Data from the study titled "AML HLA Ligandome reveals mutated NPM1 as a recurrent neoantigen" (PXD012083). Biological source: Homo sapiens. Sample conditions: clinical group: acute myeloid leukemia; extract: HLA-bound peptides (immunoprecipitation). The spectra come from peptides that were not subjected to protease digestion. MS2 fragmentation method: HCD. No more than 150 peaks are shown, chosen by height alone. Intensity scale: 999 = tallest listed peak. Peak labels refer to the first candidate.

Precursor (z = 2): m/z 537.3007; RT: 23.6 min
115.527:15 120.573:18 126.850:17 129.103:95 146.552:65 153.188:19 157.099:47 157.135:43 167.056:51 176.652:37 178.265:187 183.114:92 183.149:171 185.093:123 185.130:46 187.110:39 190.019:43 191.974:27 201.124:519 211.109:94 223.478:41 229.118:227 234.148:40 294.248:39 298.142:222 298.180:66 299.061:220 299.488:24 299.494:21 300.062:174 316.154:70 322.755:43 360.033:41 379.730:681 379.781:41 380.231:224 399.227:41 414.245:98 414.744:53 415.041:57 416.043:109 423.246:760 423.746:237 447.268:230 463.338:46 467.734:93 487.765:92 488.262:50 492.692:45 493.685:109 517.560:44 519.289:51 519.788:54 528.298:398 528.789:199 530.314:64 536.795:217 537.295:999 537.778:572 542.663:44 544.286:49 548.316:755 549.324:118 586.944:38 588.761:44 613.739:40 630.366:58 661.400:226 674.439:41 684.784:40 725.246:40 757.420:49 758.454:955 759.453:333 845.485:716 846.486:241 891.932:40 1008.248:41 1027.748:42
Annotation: 234.148 = y2, 447.268 = y4, 548.316 = y5, 661.400 = y6, 758.454 = y7, 379.730 = y7^2+, 845.485 = y8, 423.246 = y8^2+, 229.118 = b2, 316.154 = b3, 129.103 = y1-H2O, 414.245 = y8-H2O^2+, 211.109 = b2-H2O, 298.142 = b3-H2O, 201.124 = a2, 528.298 = parent-H2O^2+, 528.789 = parent-NH3^2+, 157.099 = int(SP-CO), 185.093 = int(SP), 187.110 = int(VS), 399.227 = int(SPIT), 380.231 = y7^2+ 13C, 414.744 = y8-H2O^2+ 13C, 423.746 = y8^2+ 13C, 549.324 = y5 13C, 759.453 = y7 13C, 846.486 = y8 13C
Interpretation: EVSPITGRSK (99%)
Chemical formula: C45H80N14O16 | Calculated monoisotopic mass: 1072.5877 Da | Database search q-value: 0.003 | Source protein: Metalloendopeptidase OMA1, mitochondrial (OMA1, Q96E52) | Residues: 215-224 | Organism: Homo sapiens | Residues the ladder does not order: E1-V2, G7-R8, S9-K10